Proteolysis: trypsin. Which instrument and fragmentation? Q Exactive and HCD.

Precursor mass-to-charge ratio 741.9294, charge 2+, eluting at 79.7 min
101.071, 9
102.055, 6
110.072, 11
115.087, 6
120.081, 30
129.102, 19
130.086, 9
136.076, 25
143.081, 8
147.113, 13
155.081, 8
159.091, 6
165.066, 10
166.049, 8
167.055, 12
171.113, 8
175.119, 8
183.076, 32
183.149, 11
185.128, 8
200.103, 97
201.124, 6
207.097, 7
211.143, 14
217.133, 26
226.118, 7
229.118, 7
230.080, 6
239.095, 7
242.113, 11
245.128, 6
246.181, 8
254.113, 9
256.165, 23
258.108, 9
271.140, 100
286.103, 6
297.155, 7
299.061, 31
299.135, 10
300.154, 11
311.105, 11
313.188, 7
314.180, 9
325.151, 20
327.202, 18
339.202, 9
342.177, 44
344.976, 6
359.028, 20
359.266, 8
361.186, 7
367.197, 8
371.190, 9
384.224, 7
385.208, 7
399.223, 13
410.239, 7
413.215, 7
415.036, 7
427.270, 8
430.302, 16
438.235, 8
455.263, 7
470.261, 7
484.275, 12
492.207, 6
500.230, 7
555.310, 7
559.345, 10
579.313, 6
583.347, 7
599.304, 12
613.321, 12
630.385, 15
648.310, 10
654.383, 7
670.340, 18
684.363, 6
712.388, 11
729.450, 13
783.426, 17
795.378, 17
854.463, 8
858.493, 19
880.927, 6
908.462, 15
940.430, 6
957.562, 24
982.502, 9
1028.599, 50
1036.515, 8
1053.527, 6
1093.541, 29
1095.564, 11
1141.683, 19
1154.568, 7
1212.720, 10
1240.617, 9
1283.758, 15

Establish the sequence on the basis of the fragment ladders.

Precursor neutral mass is 1481.844 Da (m/z 741.9294, charge state 2+).

y-ion ladder, read starting at the C-terminus, from H2O plus a proton (19.018):
y1 147.113: +128.095 = K
y2 246.181: +99.068 = V
y3 359.266: +113.085 = L/I
y4 430.302: +71.036 = A
y5 559.345: +129.043 = E
y6 630.385: +71.040 = A
y7 729.450: +99.065 = V
y8 858.493: +129.043 = E
y9 957.562: +99.069 = V
y10 1028.599: +71.037 = A
y11 1141.683: +113.084 = L/I
y12 1212.720: +71.037 = A
y13 1283.758: +71.038 = A
Taking the last y ion from MH+ leaves 199.09 = a mass that would fit A + Q

b ladder as read from the N-terminus, with a proton (1.007) as the base:
b2 200.103: +199.096 = a mass that would fit A + Q
b3 271.140: +71.037 = A
b4 342.177: +71.037 = A
b5 455.263: +113.086 = L/I

The steps fix (199.096 Da)AALAVEVAEALVK, where a mass stands for residues that they leave open. L is written for L/I.

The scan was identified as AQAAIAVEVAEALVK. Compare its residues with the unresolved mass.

AQ accounts for the 199.096 gap (calc. 199.096).
Calculated mass 1481.845 Da; observed 1481.844 Da.

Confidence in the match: very strong
Peak identities: Imm-Q (101.071), Imm-E (102.055), AA-CO internal (115.087), y1-H2O (129.102), y1-NH3 (130.086), AA internal (143.081), y1 (147.113), AV internal (171.113), b2-NH3 (183.076), AI internal (185.128), b2 (200.103), VE-CO internal (201.124), VE internal (229.118), y2 (246.181), b3-NH3 (254.113), AAI internal (256.165), b3 (271.140), AVE internal (300.154), a4 (314.180), b4-NH3 (325.151), AAIA internal (327.202), b4 (342.177), y3 (359.266), VAEA internal (371.190), QAAI internal (384.224), AEAL internal (385.208), AVEV internal (399.223), a5 (427.270), y4 (430.302), b5-NH3 (438.235), b5 (455.263), y5 (559.345), y6 (630.385), y7 (729.450), y8 (858.493), y9 (957.562), y10 (1028.599), y11 (1141.683), y12 (1212.720), y13 (1283.758)